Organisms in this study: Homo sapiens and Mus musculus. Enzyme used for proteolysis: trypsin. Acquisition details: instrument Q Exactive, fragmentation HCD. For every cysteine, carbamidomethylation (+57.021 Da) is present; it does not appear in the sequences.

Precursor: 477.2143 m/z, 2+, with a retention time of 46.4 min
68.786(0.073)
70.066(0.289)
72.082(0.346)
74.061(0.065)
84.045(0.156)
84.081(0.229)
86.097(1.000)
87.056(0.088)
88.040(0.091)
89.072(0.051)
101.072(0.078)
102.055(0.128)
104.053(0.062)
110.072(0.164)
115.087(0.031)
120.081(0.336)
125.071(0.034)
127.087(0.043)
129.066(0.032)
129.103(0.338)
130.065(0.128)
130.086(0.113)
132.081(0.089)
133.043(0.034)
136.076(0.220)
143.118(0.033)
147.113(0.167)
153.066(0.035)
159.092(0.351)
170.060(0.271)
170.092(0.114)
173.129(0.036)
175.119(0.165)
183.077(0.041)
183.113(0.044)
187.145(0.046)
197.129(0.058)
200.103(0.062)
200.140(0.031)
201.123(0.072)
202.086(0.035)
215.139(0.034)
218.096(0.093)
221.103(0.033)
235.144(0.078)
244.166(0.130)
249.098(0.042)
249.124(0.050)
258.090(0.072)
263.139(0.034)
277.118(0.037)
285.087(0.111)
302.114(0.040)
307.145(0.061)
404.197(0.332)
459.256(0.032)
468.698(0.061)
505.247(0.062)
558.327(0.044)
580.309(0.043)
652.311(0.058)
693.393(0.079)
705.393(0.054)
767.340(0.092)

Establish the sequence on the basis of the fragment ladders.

The precursor ion at m/z 477.2143 carries charge 2+, so its neutral mass is 952.414 Da.

y ions, from the C-terminus, starting at water plus a proton (19.018):
y1 147.113: +128.095 = K
y2 307.145: +160.032 = C(+57.02)
y3 404.197: +97.052 = P
y4 505.247: +101.050 = T
y5 652.311: +147.064 = F
y6 767.340: +115.029 = D
What is left from the last y ion to MH+: 186.08 = W

Sequence matched: WDFTPCK (theoretical mass 952.411 Da).

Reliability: 99%
What each peak is:
- 147.113: y1 +K
- 307.145: y2 +C
- 404.197: y3 +P
- 505.247: y4 +T
- 652.311: y5 +F
- 767.340: y6 +D
- 302.114: b2 +WD
- 129.103: y1-H2O
- 130.086: y1-NH3
- 468.698: precursor-NH3++
- 70.066: imm. P
- 74.061: imm. T
- 84.081: imm. K-NH3
- 88.040: imm. D
- 120.081: imm. F
- 133.043: imm. C(cam)
- 159.092: imm. W